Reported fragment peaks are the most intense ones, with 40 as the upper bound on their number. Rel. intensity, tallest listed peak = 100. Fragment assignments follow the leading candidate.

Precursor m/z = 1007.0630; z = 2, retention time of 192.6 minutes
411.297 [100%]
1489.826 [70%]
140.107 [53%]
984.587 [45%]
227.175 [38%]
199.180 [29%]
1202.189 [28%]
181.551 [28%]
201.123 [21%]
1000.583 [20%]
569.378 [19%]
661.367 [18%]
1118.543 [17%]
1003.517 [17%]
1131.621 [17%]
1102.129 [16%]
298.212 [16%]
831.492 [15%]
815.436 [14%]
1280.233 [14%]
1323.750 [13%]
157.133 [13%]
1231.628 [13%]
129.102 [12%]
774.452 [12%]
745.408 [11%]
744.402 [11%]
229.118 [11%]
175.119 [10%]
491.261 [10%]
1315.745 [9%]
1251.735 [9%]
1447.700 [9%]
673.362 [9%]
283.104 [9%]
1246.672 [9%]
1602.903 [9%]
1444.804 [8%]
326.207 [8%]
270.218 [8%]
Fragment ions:
m/z 129.10: y1-H2O
m/z 199.18: a2
m/z 227.18: b2
m/z 491.26: y4
m/z 661.37: y6
m/z 774.45: y7
m/z 984.59: y9
m/z 1131.62: y10
Proposed peptide: LLLNNGAK(+58.01)M(+15.99)PILGLGTWK (35%)

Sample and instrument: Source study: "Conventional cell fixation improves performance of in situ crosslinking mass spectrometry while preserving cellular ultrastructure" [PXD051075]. The study covers Escherichia coli and Homo sapiens. Experimental condition: strain: A549; material: cells; treatment: no fixation; dose: 1 mM labeling reagent; time: 30 min labeling; medium: Ham's F-12K with 10% FBS. The protease here was trypsin. The instrument in this experiment was Orbitrap Eclipse; ions were fragmented by HCD.